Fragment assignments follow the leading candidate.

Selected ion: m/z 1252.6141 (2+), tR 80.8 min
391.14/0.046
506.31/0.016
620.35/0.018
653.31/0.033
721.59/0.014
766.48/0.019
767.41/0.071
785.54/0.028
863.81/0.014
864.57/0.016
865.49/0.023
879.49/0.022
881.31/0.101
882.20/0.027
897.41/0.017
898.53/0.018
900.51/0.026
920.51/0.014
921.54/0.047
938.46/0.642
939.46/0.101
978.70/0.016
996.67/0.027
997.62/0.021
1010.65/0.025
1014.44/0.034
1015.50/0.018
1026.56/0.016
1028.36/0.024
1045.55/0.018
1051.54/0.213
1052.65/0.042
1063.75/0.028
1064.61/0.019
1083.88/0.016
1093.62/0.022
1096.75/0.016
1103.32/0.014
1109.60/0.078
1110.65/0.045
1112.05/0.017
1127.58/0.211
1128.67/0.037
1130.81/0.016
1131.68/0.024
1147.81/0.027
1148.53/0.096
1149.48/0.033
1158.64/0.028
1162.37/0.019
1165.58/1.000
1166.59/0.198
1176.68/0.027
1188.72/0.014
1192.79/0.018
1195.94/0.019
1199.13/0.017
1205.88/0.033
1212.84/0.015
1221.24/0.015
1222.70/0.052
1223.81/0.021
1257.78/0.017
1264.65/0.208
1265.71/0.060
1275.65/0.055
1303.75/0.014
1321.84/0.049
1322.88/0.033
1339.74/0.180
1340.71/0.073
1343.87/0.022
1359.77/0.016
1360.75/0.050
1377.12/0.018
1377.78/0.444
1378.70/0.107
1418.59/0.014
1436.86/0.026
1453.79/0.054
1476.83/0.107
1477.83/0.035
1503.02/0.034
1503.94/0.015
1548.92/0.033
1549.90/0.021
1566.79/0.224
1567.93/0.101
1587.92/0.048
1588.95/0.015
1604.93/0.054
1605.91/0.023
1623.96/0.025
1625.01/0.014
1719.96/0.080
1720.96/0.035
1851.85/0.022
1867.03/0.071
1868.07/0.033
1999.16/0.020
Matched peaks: 391.14 [y3] | 506.31 [y4] | 653.31 [y5] | 785.54 [b6] | 881.31 [y7] | 882.20 [y7 M+1] | 900.51 [b7] | 938.46 [y8] | 939.46 [y8 M+1] | 1010.65 [b8-H2O] | 1051.54 [y9] | 1052.65 [y9 M+1] | 1109.60 [b9-H2O] | 1127.58 [b9] | 1148.53 [y10-NH3] | 1149.48 [y10-NH3 M+1] | 1165.58 [y10] | 1166.59 [y10 M+1] | 1222.70 [b10-H2O] | 1223.81 [b10-H2O M+1] | 1264.65 [y11] | 1265.71 [y11 M+1] | 1321.84 [b11-H2O] | 1322.88 [b11-H2O M+1] | 1339.74 [b11] | 1340.71 [b11 M+1] | 1360.75 [y12-NH3] | 1377.78 [y12] | 1378.70 [y12 M+1] | 1436.86 [b12-NH3] | 1453.79 [b12] | 1476.83 [y13] | 1477.83 [y13 M+1] | 1548.92 [b13-H2O] | 1566.79 [b13] | 1567.93 [b13 M+1] | 1587.92 [y14-NH3] | 1588.95 [y14-NH3 M+1] | 1604.93 [y14] | 1623.96 [b14] | 1625.01 [b14 M+1] | 1851.85 [b16] | 1867.03 [y16] | 1868.07 [y16 M+1] | 1999.16 [b17]
Proposed sequence: TM[Oxidation]IIYFDQVLVNIGNNFDSER
Estimated probability: 99%
Modified residues: oxidation on M2; Precursor mass error: +3.3 ppm; Cleavages seen: 13 of 20; Order taken from the database: T1-Y5, S19-R21

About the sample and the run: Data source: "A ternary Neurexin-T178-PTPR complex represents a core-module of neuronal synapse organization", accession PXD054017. Organisms in this study: Mus musculus and Rattus norvegicus. Sample conditions: material: brain membrane fraction; treatment: affinity purification with anti-NRX1-3; method: Orbitrap Elite, CID top10. The proteins were cleaved with trypsin. MS/MS fragmentation: CID. Expect fragment mass errors of up to 0.5 m/z.